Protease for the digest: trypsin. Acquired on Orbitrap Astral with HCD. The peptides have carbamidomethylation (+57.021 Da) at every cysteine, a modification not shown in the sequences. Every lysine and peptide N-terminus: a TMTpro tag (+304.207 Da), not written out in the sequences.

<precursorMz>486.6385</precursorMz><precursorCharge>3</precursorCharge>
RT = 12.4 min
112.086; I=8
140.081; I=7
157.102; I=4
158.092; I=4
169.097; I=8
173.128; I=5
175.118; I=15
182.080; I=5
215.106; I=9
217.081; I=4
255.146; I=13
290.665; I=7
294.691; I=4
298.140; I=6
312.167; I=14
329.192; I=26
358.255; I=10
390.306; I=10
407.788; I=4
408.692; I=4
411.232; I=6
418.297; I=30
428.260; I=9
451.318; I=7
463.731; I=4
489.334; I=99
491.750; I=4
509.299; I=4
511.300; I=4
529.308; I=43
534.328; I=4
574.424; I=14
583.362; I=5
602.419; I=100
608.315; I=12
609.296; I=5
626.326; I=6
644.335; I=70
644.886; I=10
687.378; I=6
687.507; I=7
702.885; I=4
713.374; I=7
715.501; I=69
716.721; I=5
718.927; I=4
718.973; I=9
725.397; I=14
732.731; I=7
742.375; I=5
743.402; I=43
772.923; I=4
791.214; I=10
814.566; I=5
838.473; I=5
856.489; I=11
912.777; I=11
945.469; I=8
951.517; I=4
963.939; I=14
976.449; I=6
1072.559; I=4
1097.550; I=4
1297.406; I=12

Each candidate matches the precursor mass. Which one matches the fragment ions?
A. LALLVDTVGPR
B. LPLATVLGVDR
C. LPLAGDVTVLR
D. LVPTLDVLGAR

A, LALLVDTVGPR. b and y ions matched: 12 for A, 2 for B, 2 for C and 2 for D.

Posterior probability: 99%
Identified fragments: {"y(1)+": 175.118, "y(3)+": 329.192, "y(4)+": 428.260, "y(5)+": 529.308, "y(6)+": 644.335, "y(7)+": 743.402, "y(8)+": 856.489, "b(1)+": 418.297, "b(2)+": 489.334, "b(3)+": 602.419, "b(4)+": 715.501, "b(5)+": 814.566, "y(1)-NH3+": 158.092, "y(2)-NH3+": 255.146, "y(3)-NH3+": 312.167, "y(4)-NH3+": 411.232, "y(5)-H2O+": 511.300, "y(6)-H2O+": 626.326, "y(7)-H2O+": 725.397, "y(8)-H2O+": 838.473, "a(1)+": 390.306, "a(3)+": 574.424, "a(4)+": 687.507, "int DT": 217.081, "immonium R-NH3": 112.086}